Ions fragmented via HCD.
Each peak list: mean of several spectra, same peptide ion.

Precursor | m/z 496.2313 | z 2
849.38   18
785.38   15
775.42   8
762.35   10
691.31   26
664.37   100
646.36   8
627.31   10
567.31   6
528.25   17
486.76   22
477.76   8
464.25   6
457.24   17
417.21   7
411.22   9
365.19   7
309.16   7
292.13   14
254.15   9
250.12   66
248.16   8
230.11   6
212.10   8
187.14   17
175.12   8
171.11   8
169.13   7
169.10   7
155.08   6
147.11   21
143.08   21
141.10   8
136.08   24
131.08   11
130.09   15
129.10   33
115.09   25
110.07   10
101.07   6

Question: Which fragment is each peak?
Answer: y1 +K 147.11, y3 +M(ox)A 365.19, y4 +Y 528.25, y5 +Y 691.31, y6 +A 762.35, y7 +S 849.38, b2 +AA 143.08, b3 +S 230.11, y1-H2O 129.10, y1-NH3 130.09, y4-CH4SO 464.25, y5-CH4SO 627.31, y7-CH4SO 785.38, b3-H2O 212.10, a2 115.09, Imm-Y 136.08

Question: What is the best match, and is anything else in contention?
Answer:
  AASAYYM(ox)AK | high

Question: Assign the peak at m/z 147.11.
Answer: m/z 147.11 corresponds to y1, i.e. the last residue (K), charge 1+.

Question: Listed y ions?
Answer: y1, y3, y4, y5, y6 and y7.